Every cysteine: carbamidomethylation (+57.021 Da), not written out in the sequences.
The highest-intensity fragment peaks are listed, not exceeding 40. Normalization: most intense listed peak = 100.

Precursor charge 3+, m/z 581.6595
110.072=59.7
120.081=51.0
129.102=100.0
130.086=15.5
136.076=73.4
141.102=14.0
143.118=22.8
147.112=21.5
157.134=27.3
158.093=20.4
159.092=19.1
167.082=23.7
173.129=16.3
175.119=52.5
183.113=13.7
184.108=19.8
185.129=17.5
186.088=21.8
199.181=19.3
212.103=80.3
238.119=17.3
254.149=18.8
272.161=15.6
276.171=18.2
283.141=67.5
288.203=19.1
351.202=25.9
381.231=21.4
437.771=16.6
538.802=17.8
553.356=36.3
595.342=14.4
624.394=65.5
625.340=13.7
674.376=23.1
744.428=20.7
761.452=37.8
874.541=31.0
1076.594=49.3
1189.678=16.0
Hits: {"PNALSALSDLHAHKLR": "near certain"}
Modified residues: none; Elemental formula: C76H127N25O22; Matched intensity: 62%; Backbone bonds with an ion: 11 of 15; From protein: Hemoglobin subunit alpha (HBA1, P69905); Protein's organism: Homo sapiens; Neutral mass: 1741.957 Da
Explained peaks: y1 at 175.12 | y2 at 288.20 | y4 at 553.36 | y5 at 624.39 | y6 at 761.45 | y6²⁺ at 381.23 | y7 at 874.54 | y7²⁺ at 437.77 | y9 at 1076.59 | y9²⁺ at 538.80 | y10 at 1189.68 | y10²⁺ at 595.34 | y12²⁺ at 674.38 | b2 at 212.10 | b3 at 283.14 | y1-NH3 at 158.09 | y6-NH3 at 744.43 | a2 at 184.11 | int AL-CO at 157.13 | int AL at 185.13 | int NA at 186.09 | int ALS-H2O at 254.15 | int ALS at 272.16 | imm(H) at 110.07

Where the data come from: Sample species: Homo sapiens. Recorded for this sample: material: peripheral blood mononuclear cells; treatment: inflammatory stimulation; extract: cytoplasmic protein fraction; method: Q Exactive, shotgun LC-MS/MS. The peptide ions were fragmented by HCD.